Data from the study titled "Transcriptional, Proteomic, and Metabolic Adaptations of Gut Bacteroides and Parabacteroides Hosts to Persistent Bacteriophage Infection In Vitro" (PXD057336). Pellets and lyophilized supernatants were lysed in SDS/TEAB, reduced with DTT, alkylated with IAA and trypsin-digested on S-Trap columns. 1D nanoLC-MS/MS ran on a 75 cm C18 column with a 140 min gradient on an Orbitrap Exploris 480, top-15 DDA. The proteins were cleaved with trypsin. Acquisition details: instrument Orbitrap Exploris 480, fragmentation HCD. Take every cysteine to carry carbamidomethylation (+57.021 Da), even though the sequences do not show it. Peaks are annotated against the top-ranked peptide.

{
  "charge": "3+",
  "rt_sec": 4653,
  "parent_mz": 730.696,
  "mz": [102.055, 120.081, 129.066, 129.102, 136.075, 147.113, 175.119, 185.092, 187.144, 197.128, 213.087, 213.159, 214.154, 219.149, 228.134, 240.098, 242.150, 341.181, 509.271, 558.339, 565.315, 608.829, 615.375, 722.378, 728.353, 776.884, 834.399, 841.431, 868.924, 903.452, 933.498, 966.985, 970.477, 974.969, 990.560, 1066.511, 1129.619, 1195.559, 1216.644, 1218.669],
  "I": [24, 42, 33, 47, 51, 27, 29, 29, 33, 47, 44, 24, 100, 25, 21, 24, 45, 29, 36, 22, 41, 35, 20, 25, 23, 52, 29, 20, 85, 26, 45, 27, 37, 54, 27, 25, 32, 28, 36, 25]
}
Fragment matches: 214.154 (a2); 868.924 (y15^2); 974.969 (y17^2); 776.884 (y13^2); 136.075 (immonium Y); 242.150 (b2); 213.087 (internal PD); 120.081 (immonium F); 185.092 (internal PS); 175.119 (y1); 1195.559 (y10); 903.452 (y8); 1066.511 (y9); 102.055 (immonium E); 728.353 (y12^2); 558.339 (y5)
Proposed sequence: QLPDPSPFIEYTEDGTPKR [0.99]
Mods: none; Chemical formula: C98H148N24O33; Explained intensity: 48%; Bond coverage: 9 of 18; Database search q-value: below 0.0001; Precursor neutral mass: 2189.066 Da; Order not fixed by the main ion series: Q1-L2, P3-D4, P5-S6, F8-I9, T12-D14, G15-K18